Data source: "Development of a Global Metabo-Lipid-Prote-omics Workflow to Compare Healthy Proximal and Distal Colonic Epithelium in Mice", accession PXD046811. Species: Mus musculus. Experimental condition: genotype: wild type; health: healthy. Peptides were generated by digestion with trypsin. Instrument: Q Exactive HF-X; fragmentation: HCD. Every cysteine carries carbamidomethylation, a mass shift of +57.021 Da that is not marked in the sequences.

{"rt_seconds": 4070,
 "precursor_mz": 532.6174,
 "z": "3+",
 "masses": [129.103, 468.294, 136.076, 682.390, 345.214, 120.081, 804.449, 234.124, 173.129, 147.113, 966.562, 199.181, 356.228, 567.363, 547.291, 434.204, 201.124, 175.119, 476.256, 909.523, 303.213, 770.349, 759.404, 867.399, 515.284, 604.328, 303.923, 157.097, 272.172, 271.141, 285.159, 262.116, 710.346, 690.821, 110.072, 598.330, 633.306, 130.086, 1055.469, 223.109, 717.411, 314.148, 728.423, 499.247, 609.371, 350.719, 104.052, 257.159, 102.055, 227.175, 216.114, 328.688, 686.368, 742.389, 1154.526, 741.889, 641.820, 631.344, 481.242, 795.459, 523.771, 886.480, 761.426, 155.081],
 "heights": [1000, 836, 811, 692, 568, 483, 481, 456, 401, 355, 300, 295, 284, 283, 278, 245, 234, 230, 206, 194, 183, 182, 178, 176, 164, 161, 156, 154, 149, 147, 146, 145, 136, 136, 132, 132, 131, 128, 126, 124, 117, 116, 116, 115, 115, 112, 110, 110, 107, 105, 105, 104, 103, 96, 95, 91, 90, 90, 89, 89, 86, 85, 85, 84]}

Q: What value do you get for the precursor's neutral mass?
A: The expression (m/z − 1.00728) × 3 evaluates to 1594.830 Da.

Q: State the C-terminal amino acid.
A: Lysine [K].

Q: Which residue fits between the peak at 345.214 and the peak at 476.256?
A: The interval measures 131.042 and matches methionine (M), residue mass 131.040.

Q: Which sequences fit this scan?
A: LSIKVEESYAMPTK
Estimated confidence: 99%
Other candidates: none in contention

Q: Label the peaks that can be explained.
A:
m/z 102.055: immonium E
m/z 104.052: immonium M
m/z 129.103: y1-H2O
m/z 130.086: y1-NH3
m/z 136.076: immonium Y
m/z 147.113: y1
m/z 173.129: a2
m/z 201.124: b2
m/z 345.214: y3
m/z 476.256: y4
m/z 547.291: y5
m/z 633.306: y11-NH3 2+
m/z 641.820: y11 2+
m/z 710.346: y6
m/z 741.889: y13 2+
m/z 742.389: y13 2+ isotope
m/z 886.480: b8
m/z 1055.469: y9
m/z 1154.526: y10
Likely co-fragmented peptide: VGGGIDVPVPR (2+, m/z 533.31): b2 157.097, y1 175.119, b4 271.141, y2 272.172, y4 468.294, y5 567.363, y6 682.390